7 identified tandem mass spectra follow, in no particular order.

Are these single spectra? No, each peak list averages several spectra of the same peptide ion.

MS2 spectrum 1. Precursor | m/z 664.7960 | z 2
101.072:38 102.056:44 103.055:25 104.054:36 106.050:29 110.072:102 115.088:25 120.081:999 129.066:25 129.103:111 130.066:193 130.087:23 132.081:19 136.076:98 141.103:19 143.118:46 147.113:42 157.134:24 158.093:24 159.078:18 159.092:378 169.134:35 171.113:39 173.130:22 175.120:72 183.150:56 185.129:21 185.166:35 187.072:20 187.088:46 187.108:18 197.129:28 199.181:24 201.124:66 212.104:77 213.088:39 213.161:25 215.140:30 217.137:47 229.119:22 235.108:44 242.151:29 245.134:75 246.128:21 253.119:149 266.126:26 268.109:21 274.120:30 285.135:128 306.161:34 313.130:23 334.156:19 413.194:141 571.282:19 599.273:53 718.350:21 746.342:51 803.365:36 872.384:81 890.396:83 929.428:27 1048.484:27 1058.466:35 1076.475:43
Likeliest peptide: FHQWFGSWFS [99%]
Monoisotopic mass: 1327.5774 Da; Share of listed intensity explained: 61%
What each peak is: 106.050 is y1 | 253.119 is y2 | 285.135 is b2 | 413.194 is b3 | 599.273 is b4 | 746.342 is b5 | 803.365 is b6 | 890.396 is b7 | 1076.475 is b8 | 235.108 is y2-H2O | 872.384 is b7-H2O | 1058.466 is b8-H2O | 571.282 is a4 | 718.350 is a5 | 1048.484 is a8 | 246.128 is int SW-CO | 266.126 is int HQ | 274.120 is int SW | 306.161 is int WF-CO | 334.156 is int WF | 101.072 is Q immonium | 110.072 is H immonium | 120.081 is F immonium | 159.092 is W immonium

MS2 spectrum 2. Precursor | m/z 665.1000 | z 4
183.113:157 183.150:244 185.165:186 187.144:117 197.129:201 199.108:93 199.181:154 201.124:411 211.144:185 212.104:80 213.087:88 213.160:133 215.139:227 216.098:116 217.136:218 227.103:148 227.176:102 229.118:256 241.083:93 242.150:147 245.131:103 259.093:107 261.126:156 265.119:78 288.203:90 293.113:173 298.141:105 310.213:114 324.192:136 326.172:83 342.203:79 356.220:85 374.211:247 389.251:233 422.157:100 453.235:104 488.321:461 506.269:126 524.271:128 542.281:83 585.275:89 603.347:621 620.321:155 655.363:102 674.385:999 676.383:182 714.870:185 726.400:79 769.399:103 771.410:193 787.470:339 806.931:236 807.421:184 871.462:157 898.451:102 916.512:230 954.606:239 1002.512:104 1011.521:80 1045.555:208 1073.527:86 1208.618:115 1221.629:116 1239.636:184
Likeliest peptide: EVLEALANERNPLYEEIADVTIR [99%]
Monoisotopic mass: 2656.3708 Da; Share of listed intensity explained: 65%
What each peak is: 288.203 is y2 | 389.251 is y3 | 488.321 is y4 | 603.347 is y5 | 674.385 is y6 | 787.470 is y7 | 916.512 is y8 | 1045.555 is y9 | 1208.618 is y10 | 229.118 is b2 | 342.203 is b3 | 542.281 is b5 | 655.363 is b6 | 726.400 is b7 | 1239.636 is b11 | 620.321 is b11 2+ | 324.192 is b3-H2O | 453.235 is b4-H2O | 524.271 is b5-H2O | 1221.629 is b11-H2O | 201.124 is a2 | 183.150 is int PL-CO | 185.165 is int VL-CO | 187.144 is int TI-CO | 197.129 is int TI-H2O | 211.144 is int PL | 212.104 is int NP | 213.160 is int VL | 215.139 is int TI | 241.083 is int EE-H2O | 259.093 is int EE | 265.119 is int YE-CO | 293.113 is int YE | 374.211 is int PLY | 422.157 is int YEE

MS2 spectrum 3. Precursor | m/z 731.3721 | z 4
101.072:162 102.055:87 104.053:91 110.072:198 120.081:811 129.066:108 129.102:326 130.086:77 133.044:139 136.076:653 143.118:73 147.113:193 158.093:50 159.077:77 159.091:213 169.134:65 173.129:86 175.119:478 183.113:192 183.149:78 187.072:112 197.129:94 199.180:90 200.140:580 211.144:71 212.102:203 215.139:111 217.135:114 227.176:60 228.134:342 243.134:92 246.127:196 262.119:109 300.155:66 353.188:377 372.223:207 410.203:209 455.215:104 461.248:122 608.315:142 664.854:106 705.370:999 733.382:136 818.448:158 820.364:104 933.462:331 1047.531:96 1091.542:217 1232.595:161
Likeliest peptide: FNQLATEIDNTVVLC[Carbamidomethyl]ISADLPFAQSR [90%]
Monoisotopic mass: 2921.4593 Da; Share of listed intensity explained: 40%
What each peak is: 175.119 is y1 | 461.248 is y4 | 608.315 is y5 | 705.370 is y6 | 353.188 is y6 2+ | 818.448 is y7 | 1091.542 is y10 | 262.119 is b2 | 158.093 is y1-NH3 | 300.155 is int ADL | 101.072 is Q immonium | 102.055 is E immonium | 120.081 is F immonium | 133.044 is C(cam) immonium

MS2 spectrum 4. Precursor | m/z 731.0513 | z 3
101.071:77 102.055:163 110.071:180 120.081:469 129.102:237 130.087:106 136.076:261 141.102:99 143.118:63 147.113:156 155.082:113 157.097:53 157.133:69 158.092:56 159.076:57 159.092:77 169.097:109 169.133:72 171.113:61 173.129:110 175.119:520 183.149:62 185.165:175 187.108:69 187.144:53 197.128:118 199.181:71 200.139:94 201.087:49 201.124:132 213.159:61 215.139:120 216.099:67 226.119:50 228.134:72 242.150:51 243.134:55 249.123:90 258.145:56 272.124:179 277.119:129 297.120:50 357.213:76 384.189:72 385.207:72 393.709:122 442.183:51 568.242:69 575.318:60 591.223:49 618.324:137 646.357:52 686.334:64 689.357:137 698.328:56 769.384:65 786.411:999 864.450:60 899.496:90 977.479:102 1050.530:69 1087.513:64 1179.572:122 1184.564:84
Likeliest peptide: FEVKAAAFEGELIPASQIDR [99%]
Monoisotopic mass: 2190.1321 Da; Share of listed intensity explained: 55%
What each peak is: 175.119 is y1 | 618.324 is y5 | 689.357 is y6 | 786.411 is y7 | 393.709 is y7 2+ | 899.496 is y8 | 277.119 is b2 | 575.318 is b5 | 646.357 is b6 | 1050.530 is b10 | 1179.572 is b11 | 158.092 is y1-NH3 | 769.384 is y7-NH3 | 249.123 is a2 | 141.102 is int PA-CO | 159.076 is int AS | 169.097 is int PA | 200.139 is int KA | 215.139 is int EL-CO | 216.099 is int SQ | 242.150 is int QI | 243.134 is int EL | 357.213 is int EVK | 384.189 is int PASQ | 101.071 is Q immonium | 102.055 is E immonium | 120.081 is F immonium

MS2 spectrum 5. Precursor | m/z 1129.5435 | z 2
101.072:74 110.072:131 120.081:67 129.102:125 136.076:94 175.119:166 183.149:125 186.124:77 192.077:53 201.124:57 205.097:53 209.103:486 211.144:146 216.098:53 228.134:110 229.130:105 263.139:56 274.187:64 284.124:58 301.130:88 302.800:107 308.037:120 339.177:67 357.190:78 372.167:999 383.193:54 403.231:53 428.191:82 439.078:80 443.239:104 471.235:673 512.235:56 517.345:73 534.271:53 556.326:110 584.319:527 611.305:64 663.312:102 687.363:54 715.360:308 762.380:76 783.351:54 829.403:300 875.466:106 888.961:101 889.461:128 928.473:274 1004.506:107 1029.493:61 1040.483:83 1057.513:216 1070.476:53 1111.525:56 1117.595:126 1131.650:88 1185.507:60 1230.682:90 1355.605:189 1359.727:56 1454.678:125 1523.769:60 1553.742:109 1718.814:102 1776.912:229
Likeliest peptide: FGVQC[Carbamidomethyl]IVVGIDTWYDAETGK [90%]
Monoisotopic mass: 2257.0725 Da; Share of listed intensity explained: 12%
What each peak is: 783.351 is y7 | 1070.476 is y9 | 1185.507 is y10 | 1355.605 is y12 | 1454.678 is y13 | 1553.742 is y14 | 205.097 is b2 | 129.102 is y1-H2O | 186.124 is y2-H2O | 101.072 is Q immonium | 120.081 is F immonium | 136.076 is Y immonium

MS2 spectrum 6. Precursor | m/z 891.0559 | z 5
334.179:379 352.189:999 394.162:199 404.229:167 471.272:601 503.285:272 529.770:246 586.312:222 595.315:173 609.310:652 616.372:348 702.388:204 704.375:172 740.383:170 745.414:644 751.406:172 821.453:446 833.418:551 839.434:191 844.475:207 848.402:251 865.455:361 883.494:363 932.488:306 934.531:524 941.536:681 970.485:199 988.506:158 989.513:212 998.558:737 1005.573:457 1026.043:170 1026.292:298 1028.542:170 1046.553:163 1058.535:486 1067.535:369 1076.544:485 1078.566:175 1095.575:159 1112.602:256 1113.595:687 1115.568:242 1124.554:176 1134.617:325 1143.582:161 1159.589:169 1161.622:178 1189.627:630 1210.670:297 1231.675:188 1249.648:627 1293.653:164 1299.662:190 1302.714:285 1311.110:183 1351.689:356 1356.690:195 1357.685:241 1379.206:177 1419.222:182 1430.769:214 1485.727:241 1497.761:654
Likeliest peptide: FRELASEVGSLLTYEATADLETEKVTIEGWNGPVEIDQIK [90%]
Monoisotopic mass: 4450.2432 Da; Share of listed intensity explained: 42%
What each peak is: 503.285 is y4 | 616.372 is y5 | 745.414 is y6 | 844.475 is y7 | 941.536 is y8 | 471.272 is y8 2+ | 998.558 is y9 | 1112.602 is y10 | 1078.566 is y19 2+ | 704.375 is b6 | 833.418 is b7 | 932.488 is b8 | 989.513 is b9 | 1076.544 is b10 | 1189.627 is b11 | 595.315 is b11 2+ | 1302.714 is b12 | 702.388 is b13 2+ | 1095.575 is y10-NH3 | 1058.535 is b10-H2O | 529.770 is b10-H2O 2+ | 586.312 is b11-H2O 2+ | 839.434 is b15-H2O 2+ | 1419.222 is b26-NH3 2+ | 1161.622 is a11 | 394.162 is int TYE

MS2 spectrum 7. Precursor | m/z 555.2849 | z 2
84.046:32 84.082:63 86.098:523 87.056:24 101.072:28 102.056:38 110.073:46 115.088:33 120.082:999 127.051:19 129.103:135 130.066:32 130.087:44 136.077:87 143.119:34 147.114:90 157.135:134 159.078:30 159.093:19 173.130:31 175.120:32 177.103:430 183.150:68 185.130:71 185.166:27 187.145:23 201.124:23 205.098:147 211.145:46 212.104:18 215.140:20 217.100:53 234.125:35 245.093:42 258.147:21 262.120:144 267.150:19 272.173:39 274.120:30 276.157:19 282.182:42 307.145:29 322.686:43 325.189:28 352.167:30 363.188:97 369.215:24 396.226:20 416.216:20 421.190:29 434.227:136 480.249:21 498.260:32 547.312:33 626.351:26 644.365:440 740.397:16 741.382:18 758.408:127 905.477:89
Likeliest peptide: GFFNPIASEK [99%]
Monoisotopic mass: 1108.5553 Da; Share of listed intensity explained: 86%
What each peak is: 147.114 is y1 | 276.157 is y2 | 363.188 is y3 | 434.227 is y4 | 547.312 is y5 | 644.365 is y6 | 322.686 is y6 2+ | 758.408 is y7 | 905.477 is y8 | 205.098 is b2 | 352.167 is b3 | 129.103 is y1-H2O | 130.087 is y1-NH3 | 258.147 is y2-H2O | 416.216 is y4-H2O | 626.351 is y6-H2O | 740.397 is y7-H2O | 741.382 is y7-NH3 | 177.103 is a2 | 157.135 is int IA-CO | 159.078 is int AS | 183.150 is int PI-CO | 185.130 is int IA | 211.145 is int PI | 212.104 is int NP | 234.125 is int FN-CO | 262.120 is int FN | 282.182 is int PIA | 325.189 is int NPI | 369.215 is int PIAS | 396.226 is int NPIA | 498.260 is int PIASE | 84.046 is E-H2O immonium | 84.082 is K-NH3 immonium | 86.098 is L/I immonium | 87.056 is N immonium | 102.056 is E immonium | 120.082 is F immonium

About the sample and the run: The sample comes from Escherichia coli. Tandem mass spectra were obtained by HCD.